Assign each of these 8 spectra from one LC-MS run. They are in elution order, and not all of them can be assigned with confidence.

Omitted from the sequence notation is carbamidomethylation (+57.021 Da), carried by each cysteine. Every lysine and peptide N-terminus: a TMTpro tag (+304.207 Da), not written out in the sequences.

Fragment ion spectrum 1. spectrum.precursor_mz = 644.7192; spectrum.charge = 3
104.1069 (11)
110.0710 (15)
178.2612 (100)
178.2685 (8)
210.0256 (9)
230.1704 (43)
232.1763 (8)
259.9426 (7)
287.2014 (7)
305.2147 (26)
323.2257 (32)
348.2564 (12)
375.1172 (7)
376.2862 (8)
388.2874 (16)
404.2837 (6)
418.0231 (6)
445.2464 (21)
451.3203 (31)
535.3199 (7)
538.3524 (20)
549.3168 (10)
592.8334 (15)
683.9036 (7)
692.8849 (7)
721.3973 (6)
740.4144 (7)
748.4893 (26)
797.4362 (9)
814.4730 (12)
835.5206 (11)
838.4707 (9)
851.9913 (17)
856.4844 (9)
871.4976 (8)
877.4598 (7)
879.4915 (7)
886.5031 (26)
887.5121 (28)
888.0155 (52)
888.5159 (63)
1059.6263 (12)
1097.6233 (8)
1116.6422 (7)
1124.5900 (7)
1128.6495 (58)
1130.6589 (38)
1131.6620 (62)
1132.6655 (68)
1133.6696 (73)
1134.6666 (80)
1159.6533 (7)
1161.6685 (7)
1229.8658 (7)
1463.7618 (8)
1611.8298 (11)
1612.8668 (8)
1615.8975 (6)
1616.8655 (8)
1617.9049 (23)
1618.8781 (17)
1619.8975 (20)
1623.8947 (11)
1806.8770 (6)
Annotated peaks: 451.3203 (y(1)), 538.3524 (y(2)), 748.4893 (y(4)), 835.5206 (y(5)), 1124.5900 (y(7)), 1097.6233 (b(4)), 549.3168 (b(4)(2+)), 592.8334 (b(5)(2+)), 348.2564 (a(1)), 305.2147 (cleaved tag)
Candidate peptides:
  AKCESPLSK (strong)
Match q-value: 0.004; Protein: X-ray repair cross-complementing protein 5 (Xrcc5, P27641); Taxon: Mus musculus

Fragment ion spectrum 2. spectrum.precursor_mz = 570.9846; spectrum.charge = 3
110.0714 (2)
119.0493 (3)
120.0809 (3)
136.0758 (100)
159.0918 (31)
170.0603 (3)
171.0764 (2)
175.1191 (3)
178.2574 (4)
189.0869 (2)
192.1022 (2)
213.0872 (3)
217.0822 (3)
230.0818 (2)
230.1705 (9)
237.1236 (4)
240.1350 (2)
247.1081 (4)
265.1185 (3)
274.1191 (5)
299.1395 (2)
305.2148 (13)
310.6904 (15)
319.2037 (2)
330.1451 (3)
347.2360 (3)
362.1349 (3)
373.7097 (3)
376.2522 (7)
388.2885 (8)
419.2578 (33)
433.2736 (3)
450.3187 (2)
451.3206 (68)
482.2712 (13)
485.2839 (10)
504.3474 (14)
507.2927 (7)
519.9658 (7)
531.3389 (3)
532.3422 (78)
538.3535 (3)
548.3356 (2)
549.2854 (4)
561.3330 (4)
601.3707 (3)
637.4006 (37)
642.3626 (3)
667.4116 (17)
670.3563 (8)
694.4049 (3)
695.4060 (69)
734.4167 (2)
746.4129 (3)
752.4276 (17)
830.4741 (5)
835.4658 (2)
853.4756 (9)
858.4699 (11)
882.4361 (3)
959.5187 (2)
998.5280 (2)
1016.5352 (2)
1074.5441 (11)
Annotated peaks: 451.3206 (y(1)), 637.4006 (y(2)), 319.2037 (y(2)(2+)), 752.4276 (y(3)), 853.4756 (y(4)), 1016.5352 (y(5)), 419.2578 (b(1)), 532.3422 (b(2)), 695.4060 (b(3)), 858.4699 (b(4)), 959.5187 (b(5)), 1074.5441 (b(6)), 310.6904 (y(2)-NH3(2+)), 734.4167 (y(3)-H2O), 835.4658 (y(4)-H2O), 998.5280 (y(5)-H2O), 504.3474 (a(2)), 667.4116 (a(3)), 830.4741 (a(4)), 189.0869 (internal TD-CO), 217.0822 (internal TD), 237.1236 (internal YT-CO), 247.1081 (internal YT-H2O), 265.1185 (internal YT), 136.0758 (Y immonium), 159.0918 (W immonium), 305.2148 (cleaved tag)
Candidate peptides:
  NLYYTDWK (very strong)
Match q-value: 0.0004; Protein: Nidogen-1 (Nid1, P10493); Taxon: Mus musculus

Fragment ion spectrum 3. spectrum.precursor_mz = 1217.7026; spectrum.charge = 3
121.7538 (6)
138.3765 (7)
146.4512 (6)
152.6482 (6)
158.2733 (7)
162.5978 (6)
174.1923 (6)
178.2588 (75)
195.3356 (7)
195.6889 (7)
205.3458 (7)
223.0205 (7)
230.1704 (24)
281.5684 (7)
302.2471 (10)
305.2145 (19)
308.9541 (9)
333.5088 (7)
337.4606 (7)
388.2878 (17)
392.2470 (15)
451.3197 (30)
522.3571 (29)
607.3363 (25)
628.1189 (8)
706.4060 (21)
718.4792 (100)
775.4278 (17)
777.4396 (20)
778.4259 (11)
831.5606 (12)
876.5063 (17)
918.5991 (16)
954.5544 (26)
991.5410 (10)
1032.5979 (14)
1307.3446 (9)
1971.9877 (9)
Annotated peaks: 451.3197 (y(1)), 522.3571 (y(2)), 718.4792 (y(4)), 831.5606 (y(5)), 918.5991 (y(6)), 392.2470 (b(1)), 607.3363 (b(3)), 706.4060 (b(4)), 777.4396 (b(5)), 876.5063 (b(6)), 991.5410 (b(7)), 954.5544 (b(14)(2+)), 305.2145 (cleaved tag)
Candidate peptides:
  STNVAVDSGGGLLKPTVASQNQSLPVAK (strong)
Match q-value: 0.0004; Protein: Isoform 2 of Phosphatidylinositol-binding clathrin assembly protein (Picalm, Q7M6Y3-2); Taxon: Mus musculus

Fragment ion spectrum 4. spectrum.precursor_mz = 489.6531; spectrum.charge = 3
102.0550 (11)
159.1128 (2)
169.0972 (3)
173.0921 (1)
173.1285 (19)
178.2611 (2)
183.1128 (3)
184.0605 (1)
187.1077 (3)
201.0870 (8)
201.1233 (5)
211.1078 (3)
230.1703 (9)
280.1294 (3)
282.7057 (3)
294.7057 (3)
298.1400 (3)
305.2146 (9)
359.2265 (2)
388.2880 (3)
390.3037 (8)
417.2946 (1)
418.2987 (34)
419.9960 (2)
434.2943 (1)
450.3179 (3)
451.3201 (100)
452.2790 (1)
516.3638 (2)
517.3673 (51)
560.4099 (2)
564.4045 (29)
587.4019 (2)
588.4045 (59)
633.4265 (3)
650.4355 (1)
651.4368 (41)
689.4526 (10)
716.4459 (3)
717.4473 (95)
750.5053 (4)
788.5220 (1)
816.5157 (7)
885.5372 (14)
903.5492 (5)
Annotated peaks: 451.3201 (y(1)), 564.4045 (y(2)), 282.7057 (y(2)(2+)), 651.4368 (y(3)), 750.5053 (y(4)), 418.2987 (b(1)), 517.3673 (b(2)), 588.4045 (b(3)), 717.4473 (b(4)), 816.5157 (b(5)), 903.5492 (b(6)), 434.2943 (y(1)-NH3), 633.4265 (y(3)-H2O), 885.5372 (b(6)-H2O), 390.3037 (a(1)), 560.4099 (a(3)), 689.4526 (a(4)), 788.5220 (a(5)), 159.1128 (internal VS-CO), 169.0972 (internal VS-H2O), 173.0921 (internal AE-CO), 173.1285 (internal SL-CO), 183.1128 (internal SL-H2O), 187.1077 (internal VS), 201.0870 (internal AE), 201.1233 (internal SL), 102.0550 (E immonium), 305.2146 (cleaved tag)
Candidate peptides:
  LVAEVSLK (very strong)
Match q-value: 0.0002; Protein: Protein-glutamine gamma-glutamyltransferase 2 (Tgm2, P21981); Taxon: Mus musculus

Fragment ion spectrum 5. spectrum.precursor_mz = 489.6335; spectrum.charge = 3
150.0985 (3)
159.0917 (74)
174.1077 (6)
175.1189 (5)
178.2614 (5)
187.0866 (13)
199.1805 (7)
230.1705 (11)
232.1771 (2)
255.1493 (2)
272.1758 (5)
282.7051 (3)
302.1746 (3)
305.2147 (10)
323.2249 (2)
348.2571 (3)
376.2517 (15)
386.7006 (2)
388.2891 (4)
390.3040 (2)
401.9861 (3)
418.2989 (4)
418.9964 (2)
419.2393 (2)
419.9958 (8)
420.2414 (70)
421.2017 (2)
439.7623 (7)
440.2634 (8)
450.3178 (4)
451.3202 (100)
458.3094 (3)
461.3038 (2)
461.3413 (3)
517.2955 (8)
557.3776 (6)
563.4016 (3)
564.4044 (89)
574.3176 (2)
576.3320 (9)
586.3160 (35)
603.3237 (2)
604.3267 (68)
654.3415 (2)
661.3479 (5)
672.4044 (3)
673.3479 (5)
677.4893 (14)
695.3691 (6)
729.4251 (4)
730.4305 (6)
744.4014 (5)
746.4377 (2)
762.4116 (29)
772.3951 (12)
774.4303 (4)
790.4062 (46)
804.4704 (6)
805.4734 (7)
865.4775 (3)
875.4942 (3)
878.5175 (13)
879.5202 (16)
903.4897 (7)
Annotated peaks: 451.3202 (y(1)), 564.4044 (y(2)), 282.7051 (y(2)(2+)), 677.4893 (y(3)), 420.2414 (b(1)), 517.2955 (b(2)), 604.3267 (b(3)), 790.4062 (b(4)), 903.4897 (b(5)), 586.3160 (b(3)-H2O), 772.3951 (b(4)-H2O), 576.3320 (a(3)), 762.4116 (a(4)), 875.4942 (a(5)), 159.0917 (W immonium), 305.2147 (cleaved tag)
Candidate peptides:
  DPSWIIK (very strong)
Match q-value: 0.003; Protein: Presequence protease, mitochondrial (Pitrm1, Q8K411); Taxon: Mus musculus

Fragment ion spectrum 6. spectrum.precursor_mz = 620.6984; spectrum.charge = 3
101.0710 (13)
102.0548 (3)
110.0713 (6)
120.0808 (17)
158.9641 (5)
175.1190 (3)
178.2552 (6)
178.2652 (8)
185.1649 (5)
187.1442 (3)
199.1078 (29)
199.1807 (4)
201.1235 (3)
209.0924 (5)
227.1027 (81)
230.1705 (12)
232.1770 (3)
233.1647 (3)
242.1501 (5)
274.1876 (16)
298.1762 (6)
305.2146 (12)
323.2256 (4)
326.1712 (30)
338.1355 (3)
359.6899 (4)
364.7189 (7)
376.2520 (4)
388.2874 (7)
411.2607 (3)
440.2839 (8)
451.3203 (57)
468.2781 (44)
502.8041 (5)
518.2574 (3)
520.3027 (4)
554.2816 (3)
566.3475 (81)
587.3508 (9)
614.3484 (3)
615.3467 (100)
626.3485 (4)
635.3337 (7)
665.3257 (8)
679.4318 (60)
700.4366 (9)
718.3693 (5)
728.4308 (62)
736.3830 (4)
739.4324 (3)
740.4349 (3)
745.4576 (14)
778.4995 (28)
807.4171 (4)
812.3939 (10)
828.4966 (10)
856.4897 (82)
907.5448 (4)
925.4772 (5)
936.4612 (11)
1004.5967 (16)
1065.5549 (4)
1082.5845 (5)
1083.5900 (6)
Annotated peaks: 451.3203 (y(1)), 566.3475 (y(2)), 679.4318 (y(3)), 778.4995 (y(4)), 907.5448 (y(5)), 1004.5967 (y(6)), 502.8041 (y(6)(2+)), 468.2781 (b(1)), 615.3467 (b(2)), 728.4308 (b(3)), 856.4897 (b(4)), 1082.5845 (b(6)), 1065.5549 (b(6)-NH3), 440.2839 (a(1)), 587.3508 (a(2)), 700.4366 (a(3)), 828.4966 (a(4)), 199.1078 (internal PE-CO), 209.0924 (internal PE-H2O), 227.1027 (internal PE), 242.1501 (internal LQ), 326.1712 (internal PEV), 554.2816 (internal PEVLD), 101.0710 (Q immonium), 102.0548 (E immonium), 120.0808 (F immonium), 305.2146 (cleaved tag), 1083.5900 (b(6) iso1)
Candidate peptides:
  YFLQPEVLDK (very strong)
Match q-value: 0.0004; Protein: Neutral cholesterol ester hydrolase 1 (Nceh1, Q8BLF1); Taxon: Mus musculus

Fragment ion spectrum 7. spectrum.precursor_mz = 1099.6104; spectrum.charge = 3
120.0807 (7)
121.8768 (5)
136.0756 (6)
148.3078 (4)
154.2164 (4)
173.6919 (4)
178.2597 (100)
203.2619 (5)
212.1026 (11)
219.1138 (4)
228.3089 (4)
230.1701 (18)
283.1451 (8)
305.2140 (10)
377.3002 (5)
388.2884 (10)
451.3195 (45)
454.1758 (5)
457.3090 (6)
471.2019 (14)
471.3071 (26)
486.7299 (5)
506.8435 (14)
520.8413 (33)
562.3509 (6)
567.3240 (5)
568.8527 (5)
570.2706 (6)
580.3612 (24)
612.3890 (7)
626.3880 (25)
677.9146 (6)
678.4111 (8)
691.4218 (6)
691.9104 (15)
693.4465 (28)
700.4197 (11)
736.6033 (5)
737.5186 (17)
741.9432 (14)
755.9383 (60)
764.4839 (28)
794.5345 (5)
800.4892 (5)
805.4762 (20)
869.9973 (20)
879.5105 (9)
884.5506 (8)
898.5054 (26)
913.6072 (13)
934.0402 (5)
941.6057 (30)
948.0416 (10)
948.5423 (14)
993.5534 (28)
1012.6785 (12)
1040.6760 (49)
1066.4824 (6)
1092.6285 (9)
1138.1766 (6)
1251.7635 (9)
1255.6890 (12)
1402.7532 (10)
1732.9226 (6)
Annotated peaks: 451.3195 (y(1)), 580.3612 (y(2)), 693.4465 (y(3)), 764.4839 (y(4)), 879.5105 (y(5)), 993.5534 (y(6)), 1092.6285 (y(7)), 1255.6890 (y(8)), 1402.7532 (y(9)), 737.5186 (b(1)), 794.5345 (b(2)), 941.6057 (b(3)), 471.3071 (b(3)(2+)), 1040.6760 (b(4)), 520.8413 (b(4)(2+)), 1251.7635 (b(6)), 626.3880 (b(6)(2+)), 691.9104 (b(7)(2+)), 755.9383 (b(8)(2+)), 805.4762 (b(9)(2+)), 869.9973 (b(10)(2+)), 898.5054 (b(11)(2+)), 948.0416 (b(12)(2+)), 562.3509 (y(2)-H2O), 913.6072 (a(3)), 1012.6785 (a(4)), 212.1026 (internal PN), 471.2019 (internal PNMQ), 570.2706 (internal PNMQV), 120.0807 (F immonium), 136.0756 (Y immonium), 305.2140 (cleaved tag), 948.5423 (b(12)(2+) iso1)
Candidate peptides:
  KGFVPNMQVEGVFYVNDALEK (very strong)
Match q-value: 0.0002; Protein: RNA-splicing ligase RtcB homolog (Rtcb, Q99LF4); Taxon: Mus musculus

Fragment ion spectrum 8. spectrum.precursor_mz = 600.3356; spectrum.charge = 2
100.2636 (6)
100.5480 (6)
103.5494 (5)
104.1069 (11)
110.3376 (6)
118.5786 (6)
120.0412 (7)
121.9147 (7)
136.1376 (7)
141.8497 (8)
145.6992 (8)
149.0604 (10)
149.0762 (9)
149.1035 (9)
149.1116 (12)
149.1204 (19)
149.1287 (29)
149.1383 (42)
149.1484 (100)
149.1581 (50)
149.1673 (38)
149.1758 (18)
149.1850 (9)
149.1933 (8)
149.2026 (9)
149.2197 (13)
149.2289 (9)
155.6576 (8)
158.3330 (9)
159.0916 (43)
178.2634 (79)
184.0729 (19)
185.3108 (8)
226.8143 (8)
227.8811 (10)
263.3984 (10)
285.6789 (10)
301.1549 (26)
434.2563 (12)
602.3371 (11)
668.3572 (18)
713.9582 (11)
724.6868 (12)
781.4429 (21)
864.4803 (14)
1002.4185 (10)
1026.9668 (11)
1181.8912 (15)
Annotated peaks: 434.2563 (b(1)), 668.3572 (b(3)), 781.4429 (b(4)), 864.4803 (b(5)-H2O), 159.0916 (W immonium)
Candidate peptides:
  ESFLTWL (moderate)

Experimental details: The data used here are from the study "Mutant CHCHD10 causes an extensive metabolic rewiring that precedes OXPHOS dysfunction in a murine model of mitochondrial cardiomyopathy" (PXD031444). The sample was prepared from Mus musculus. Conditions of this sample: material: heart. Protease: trypsin. Measured on Orbitrap Fusion Lumos (HCD).